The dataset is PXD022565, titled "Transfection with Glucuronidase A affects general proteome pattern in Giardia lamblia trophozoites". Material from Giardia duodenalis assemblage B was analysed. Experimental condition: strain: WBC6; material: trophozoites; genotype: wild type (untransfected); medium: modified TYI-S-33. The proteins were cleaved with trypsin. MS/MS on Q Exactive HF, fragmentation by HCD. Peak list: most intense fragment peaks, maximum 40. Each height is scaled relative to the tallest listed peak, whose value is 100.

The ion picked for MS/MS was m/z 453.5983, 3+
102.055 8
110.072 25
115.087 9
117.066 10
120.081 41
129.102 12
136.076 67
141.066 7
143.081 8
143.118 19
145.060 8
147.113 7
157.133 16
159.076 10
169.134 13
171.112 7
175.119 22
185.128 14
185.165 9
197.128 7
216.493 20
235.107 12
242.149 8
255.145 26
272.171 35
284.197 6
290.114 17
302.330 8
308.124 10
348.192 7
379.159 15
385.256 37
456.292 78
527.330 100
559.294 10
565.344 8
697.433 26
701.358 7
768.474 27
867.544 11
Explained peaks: 175.12 (y1 +R), 272.17 (y2 +P), 385.26 (y3 +L), 456.29 (y4 +A), 527.33 (y5 +A), 697.43 (y7 +GI), 768.47 (y8 +A), 867.54 (y9 +V), 145.06 (b2 +GS), 308.12 (b3 +Y), 379.16 (b4 +A), 255.15 (y2-NH3), 290.11 (b3-H2O), 701.36 (b8-H2O), 117.07 (a2), 115.09 (internal-AA-CO), 143.08 (internal-AA), 143.12 (internal-VA-CO), 157.13 (internal-AI-CO), 171.11 (internal-VA), 185.13 (internal-AI), 235.11 (internal-YA), 242.15 (internal-AGI), 284.20 (internal-AIV), 348.19 (internal-YAI), 136.08 (Imm-Y)
Match: GSYAIVAGIAALPR
Probability correct: 99%
Modifications: none
Calculated monoisotopic mass: 1357.7718 Da
Precursor mass error: +0.9 ppm
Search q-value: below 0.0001
Protein: LSU ribosomal protein L27E (QR46_2595, A0A132NTN5)
Position in protein: 36-49
Neutral mass: 1357.773 Da
Order not shown by the fragments: G1-S2, G8-I9